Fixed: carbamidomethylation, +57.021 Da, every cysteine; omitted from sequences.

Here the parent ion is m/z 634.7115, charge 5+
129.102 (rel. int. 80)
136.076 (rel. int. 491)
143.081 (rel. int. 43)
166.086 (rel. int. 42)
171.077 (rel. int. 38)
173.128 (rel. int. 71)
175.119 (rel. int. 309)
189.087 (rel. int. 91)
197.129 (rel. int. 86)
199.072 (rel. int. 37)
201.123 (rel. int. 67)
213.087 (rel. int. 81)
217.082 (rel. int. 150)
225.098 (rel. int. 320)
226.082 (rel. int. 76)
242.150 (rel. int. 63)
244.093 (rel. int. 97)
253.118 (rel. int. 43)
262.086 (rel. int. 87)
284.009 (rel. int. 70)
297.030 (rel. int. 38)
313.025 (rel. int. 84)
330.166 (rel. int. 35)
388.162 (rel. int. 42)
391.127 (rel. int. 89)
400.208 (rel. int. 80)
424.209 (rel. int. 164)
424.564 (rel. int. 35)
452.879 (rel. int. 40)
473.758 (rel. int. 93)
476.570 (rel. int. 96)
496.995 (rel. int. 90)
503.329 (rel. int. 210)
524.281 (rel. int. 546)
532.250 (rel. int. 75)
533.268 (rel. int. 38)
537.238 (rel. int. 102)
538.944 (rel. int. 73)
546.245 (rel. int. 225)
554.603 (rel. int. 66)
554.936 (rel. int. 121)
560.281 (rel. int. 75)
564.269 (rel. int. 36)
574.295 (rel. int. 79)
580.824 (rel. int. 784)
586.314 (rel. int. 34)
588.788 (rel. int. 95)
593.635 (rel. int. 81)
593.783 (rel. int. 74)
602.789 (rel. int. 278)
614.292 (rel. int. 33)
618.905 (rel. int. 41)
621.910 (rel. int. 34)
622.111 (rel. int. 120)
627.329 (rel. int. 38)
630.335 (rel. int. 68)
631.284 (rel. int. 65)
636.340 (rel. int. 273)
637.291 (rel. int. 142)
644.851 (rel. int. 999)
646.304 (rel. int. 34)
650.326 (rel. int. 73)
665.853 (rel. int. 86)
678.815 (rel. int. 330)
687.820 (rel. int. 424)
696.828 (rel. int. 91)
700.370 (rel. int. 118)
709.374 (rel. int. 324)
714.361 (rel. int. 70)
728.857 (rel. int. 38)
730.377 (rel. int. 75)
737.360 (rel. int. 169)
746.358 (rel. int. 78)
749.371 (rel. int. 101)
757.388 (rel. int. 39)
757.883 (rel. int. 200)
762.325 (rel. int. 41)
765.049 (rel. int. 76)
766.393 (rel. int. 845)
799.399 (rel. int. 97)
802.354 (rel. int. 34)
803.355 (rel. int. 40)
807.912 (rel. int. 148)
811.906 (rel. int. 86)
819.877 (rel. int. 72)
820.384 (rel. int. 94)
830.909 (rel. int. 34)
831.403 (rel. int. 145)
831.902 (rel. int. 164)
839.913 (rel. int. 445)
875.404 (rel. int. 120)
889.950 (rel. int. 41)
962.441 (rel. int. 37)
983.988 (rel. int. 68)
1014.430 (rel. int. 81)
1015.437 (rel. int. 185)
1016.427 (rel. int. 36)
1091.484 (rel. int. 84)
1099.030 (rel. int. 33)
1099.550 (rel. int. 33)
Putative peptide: SHYKDMLSELSTVM[+15.9949]NEQITGRDDLSKR
Match confidence: almost certain
Modifications: oxidation on M14
Precursor mass error: +1.0 ppm
Explained intensity: 72%
Protein match: Dedicator of cytokinesis protein 10 (DOCK10, Q96BY6)
Residues: 2132-2158
Species: Homo sapiens
Order not fixed by the main ion series: S1-H2, K4-D5, G20-D23, L24-K26
Ion assignments:
136.08 → imm. Y
171.08 → internal-ST-H2O
173.13 → internal-LS-CO
175.12 → y1+
189.09 → internal-ST
199.07 → internal-SE-H2O
201.12 → internal-LS
217.08 → internal-SE
225.10 → b2+
226.08 → internal-NE-H2O
242.15 → internal-QI
244.09 → internal-NE
262.09 → internal-M[+15.9949]N
330.17 → internal-LSE
388.16 → b3+
391.13 → internal-M[+15.9949]NE
473.76 → y8++
503.33 → y4+
524.28 → y9++
537.24 → b9-H2O++
546.25 → b9++
560.28 → y14+++
580.82 → y10++
593.78 → b10-H2O++
602.79 → b10++
621.91 → precursor-CH4SO^5
622.11 → precursor-CH4SO^5 iso1
631.28 → b5+
636.34 → y11-NH3++
644.85 → y11++
646.30 → b11++
687.82 → b12-H2O++
696.83 → b12++
700.37 → y12-H2O++
709.37 → y12++
737.36 → b13-H2O++
746.36 → b13++
757.39 → y13-H2O++
757.88 → y13-NH3++
762.33 → b6+
766.39 → y13++
807.91 → y14-CH4SO++
819.88 → b14++
820.38 → b14++ iso1
830.91 → y14-H2O++
831.40 → y14-NH3++
831.90 → y14-NH3++ iso1
839.91 → y14++
875.40 → b7+
962.44 → b8+
1091.48 → b9+

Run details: Sample organism: Homo sapiens. Cleavage enzyme: trypsin. The fragments were produced by HCD.